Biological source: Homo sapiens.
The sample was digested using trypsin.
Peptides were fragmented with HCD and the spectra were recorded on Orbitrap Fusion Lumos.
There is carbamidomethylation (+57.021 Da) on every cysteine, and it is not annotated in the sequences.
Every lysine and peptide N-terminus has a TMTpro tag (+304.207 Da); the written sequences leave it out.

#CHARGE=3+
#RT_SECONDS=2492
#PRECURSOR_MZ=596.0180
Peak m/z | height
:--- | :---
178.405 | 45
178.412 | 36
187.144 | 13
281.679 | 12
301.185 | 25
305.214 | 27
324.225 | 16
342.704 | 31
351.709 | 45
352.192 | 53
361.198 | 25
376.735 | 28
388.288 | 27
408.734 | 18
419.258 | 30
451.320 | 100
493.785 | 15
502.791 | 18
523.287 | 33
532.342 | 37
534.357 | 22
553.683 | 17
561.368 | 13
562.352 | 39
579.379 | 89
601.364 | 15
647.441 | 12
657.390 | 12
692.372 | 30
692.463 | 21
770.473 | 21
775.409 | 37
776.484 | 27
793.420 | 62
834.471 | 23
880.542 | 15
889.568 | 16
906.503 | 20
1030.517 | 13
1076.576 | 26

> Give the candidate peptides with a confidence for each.
NICTLSTIQK
Estimated probability: 99%

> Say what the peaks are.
{"451.320": "y1", "579.379": "y2", "692.463": "y3", "880.542": "y5", "419.258": "b1", "532.342": "b2", "692.372": "b3", "793.420": "b4", "906.503": "b5", "561.368": "y2-H2O", "562.352": "y2-NH3", "281.679": "y2-NH3(2+)", "776.484": "y4-NH3", "775.409": "b4-H2O", "1076.576": "b7-H2O", "305.214": "intact tag"}

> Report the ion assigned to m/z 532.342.
That's b2 at m/z 532.342, in other words the first 2 residues (NI), charge 1+.

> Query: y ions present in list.
y1, y2, y3 and y5.

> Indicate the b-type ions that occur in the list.
b1, b2, b3, b4 and b5.